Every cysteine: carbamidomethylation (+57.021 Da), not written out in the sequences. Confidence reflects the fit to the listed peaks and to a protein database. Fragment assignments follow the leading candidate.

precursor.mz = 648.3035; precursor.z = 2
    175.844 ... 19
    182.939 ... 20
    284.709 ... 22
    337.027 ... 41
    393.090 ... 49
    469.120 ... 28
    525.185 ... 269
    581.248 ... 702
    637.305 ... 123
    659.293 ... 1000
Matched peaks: no assignments
Top candidate: no confident match
Observed mass: 1294.592 Da

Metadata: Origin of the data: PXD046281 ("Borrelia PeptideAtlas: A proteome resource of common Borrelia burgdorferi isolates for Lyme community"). Origin (species): Borreliella burgdorferi. Conditions of this sample: strain: B31; time: stationary phase; method: Q Exactive.